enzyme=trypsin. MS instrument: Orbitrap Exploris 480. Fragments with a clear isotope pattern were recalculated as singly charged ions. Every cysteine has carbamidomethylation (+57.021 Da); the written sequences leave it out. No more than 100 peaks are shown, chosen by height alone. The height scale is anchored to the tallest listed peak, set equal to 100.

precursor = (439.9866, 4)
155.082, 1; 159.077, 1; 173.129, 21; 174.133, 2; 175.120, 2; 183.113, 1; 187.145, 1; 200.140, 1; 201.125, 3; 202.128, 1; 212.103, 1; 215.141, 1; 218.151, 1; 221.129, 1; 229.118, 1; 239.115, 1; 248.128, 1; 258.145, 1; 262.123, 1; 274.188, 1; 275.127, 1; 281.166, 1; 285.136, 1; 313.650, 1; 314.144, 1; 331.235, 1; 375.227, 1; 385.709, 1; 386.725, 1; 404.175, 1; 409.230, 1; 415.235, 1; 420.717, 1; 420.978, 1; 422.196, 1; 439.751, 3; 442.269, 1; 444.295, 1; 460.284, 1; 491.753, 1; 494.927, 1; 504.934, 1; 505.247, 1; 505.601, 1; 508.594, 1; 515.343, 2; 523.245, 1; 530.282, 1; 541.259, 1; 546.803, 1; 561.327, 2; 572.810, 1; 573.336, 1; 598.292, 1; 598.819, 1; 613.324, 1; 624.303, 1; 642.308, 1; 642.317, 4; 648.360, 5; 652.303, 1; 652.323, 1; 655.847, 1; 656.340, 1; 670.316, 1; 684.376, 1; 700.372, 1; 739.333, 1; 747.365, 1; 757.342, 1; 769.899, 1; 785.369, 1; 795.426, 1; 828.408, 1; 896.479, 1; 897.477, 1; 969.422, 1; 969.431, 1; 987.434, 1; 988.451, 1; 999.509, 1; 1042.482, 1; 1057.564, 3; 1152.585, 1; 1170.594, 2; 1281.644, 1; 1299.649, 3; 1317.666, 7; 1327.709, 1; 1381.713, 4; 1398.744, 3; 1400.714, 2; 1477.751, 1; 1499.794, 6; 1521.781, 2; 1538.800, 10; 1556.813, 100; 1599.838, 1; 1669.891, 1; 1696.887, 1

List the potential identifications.
SIGTANRPMGAGEALRR
Posterior probability: 99%

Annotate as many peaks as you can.
internal GT (159.077), a2 (173.129), a2 isotope (174.133), y1 (175.120), b2-H2O (183.113), b2 (201.125), b2 isotope (202.128), b3 (258.145), y7^2 (386.725), y8^2 (415.235), y4 (515.343), y11-NH3^2 (598.819), y12-NH3^2 (655.847), y6-NH3 (684.376), b7 (700.372), y15-H2O^2 (769.899), y10 (1057.564), y12 (1327.709), y13-NH3 (1381.713), y13 (1398.744), y14 (1499.794), y15-H2O (1538.800), y15 (1556.813), y16 (1669.891)

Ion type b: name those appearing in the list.
b2, b3 and b7.

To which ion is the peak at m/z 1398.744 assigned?
The signal at m/z 1398.744 is annotated y13: the last 13 residues (ANRPMGAGEALRR), charge 1+.

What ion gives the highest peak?
Identity of m/z 1556.813: y15 - the last 15 residues (GTANRPMGAGEALRR), charge 1+.

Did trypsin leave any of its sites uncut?
1: after R16.